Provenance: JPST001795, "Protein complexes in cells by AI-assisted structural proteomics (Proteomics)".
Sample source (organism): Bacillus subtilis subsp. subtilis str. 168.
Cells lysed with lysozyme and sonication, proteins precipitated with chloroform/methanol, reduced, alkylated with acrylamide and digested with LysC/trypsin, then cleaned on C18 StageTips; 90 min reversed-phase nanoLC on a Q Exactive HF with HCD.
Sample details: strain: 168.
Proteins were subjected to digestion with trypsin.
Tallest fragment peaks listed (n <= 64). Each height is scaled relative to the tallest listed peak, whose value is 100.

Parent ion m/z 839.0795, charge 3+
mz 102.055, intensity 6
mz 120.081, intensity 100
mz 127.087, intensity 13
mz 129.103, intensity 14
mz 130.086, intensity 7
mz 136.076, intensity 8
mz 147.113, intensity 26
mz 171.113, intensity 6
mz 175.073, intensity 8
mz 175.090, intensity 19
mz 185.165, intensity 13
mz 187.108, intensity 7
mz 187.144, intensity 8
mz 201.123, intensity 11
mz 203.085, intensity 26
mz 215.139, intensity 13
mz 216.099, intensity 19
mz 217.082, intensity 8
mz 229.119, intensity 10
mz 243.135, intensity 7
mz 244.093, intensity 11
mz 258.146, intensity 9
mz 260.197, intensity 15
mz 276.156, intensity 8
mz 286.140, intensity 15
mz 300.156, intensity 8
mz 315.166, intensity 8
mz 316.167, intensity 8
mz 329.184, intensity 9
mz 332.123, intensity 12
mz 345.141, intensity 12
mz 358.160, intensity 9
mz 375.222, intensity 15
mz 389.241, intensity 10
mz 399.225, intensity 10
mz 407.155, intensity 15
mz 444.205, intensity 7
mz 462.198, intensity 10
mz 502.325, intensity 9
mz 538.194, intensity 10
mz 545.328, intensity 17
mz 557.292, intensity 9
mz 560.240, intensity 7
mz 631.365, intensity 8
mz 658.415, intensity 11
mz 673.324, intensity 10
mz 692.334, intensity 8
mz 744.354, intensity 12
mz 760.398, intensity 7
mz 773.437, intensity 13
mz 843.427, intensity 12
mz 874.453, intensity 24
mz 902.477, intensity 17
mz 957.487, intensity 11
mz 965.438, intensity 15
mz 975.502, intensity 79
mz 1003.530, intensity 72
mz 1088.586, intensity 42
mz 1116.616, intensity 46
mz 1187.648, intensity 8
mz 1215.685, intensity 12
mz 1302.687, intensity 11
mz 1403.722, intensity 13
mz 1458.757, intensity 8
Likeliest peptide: DSFGMVTNLFTDVITNEELLEK
Certainty: confident, 99%
Modified residues: none | Chemical formula: C111H175N25O39S | Calculated mass: 2514.2200 Da | Precursor mass error: -1.3 ppm | Matched intensity: 55% | Cleavages seen: 15 of 21 | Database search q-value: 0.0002 | Protein: Catabolic NAD-specific glutamate dehydrogenase RocG (rocG, P39633) | Protein positions: 273-294 | Neutral mass: 2514.217 Da | Order not shown by the fragments: D1-G4, V6-L9
Peak assignments:
mz 102.055, intensity 6, label immonium E
mz 120.081, intensity 100, label immonium F
mz 127.087, intensity 13, label ?
mz 129.103, intensity 14, label y1-H2O
mz 130.086, intensity 7, label y1-NH3
mz 136.076, intensity 8, label ?
mz 147.113, intensity 26, label y1
mz 171.113, intensity 6, label ?
mz 175.073, intensity 8, label a2
mz 175.090, intensity 19, label ?
mz 185.165, intensity 13, label ?
mz 187.108, intensity 7, label ?
mz 187.144, intensity 8, label internal-IT-CO
mz 201.123, intensity 11, label internal-VT
mz 203.085, intensity 26, label ?
mz 215.139, intensity 13, label internal-IT
mz 216.099, intensity 19, label internal-TN
mz 217.082, intensity 8, label internal-TD
mz 229.119, intensity 10, label ?
mz 243.135, intensity 7, label internal-EL
mz 244.093, intensity 11, label internal-NE
mz 258.146, intensity 9, label y2-H2O
mz 260.197, intensity 15, label ?
mz 276.156, intensity 8, label y2
mz 286.140, intensity 15, label ?
mz 300.156, intensity 8, label ?
mz 315.166, intensity 8, label internal-VTN
mz 316.167, intensity 8, label ?
mz 329.184, intensity 9, label internal-TNL
mz 332.123, intensity 12, label b3-H2O
mz 345.141, intensity 12, label internal-TNE
mz 358.160, intensity 9, label ?
mz 375.222, intensity 15, label ?
mz 389.241, intensity 10, label y3
mz 399.225, intensity 10, label ?
mz 407.155, intensity 15, label b4
mz 444.205, intensity 7, label ?
mz 462.198, intensity 10, label ?
mz 502.325, intensity 9, label y4
mz 538.194, intensity 10, label b5
mz 545.328, intensity 17, label ?
mz 557.292, intensity 9, label ?
mz 560.240, intensity 7, label ?
mz 631.365, intensity 8, label y5
mz 658.415, intensity 11, label ?
mz 673.324, intensity 10, label ?
mz 692.334, intensity 8, label ?
mz 744.354, intensity 12, label ?
mz 760.398, intensity 7, label y6
mz 773.437, intensity 13, label ?
mz 843.427, intensity 12, label ?
mz 874.453, intensity 24, label y7
mz 902.477, intensity 17, label ?
mz 957.487, intensity 11, label y8-H2O
mz 965.438, intensity 15, label b9
mz 975.502, intensity 79, label y8
mz 1003.530, intensity 72, label ?
mz 1088.586, intensity 42, label y9
mz 1116.616, intensity 46, label ?
mz 1187.648, intensity 8, label y10
mz 1215.685, intensity 12, label ?
mz 1302.687, intensity 11, label y11
mz 1403.722, intensity 13, label y12
mz 1458.757, intensity 8, label ?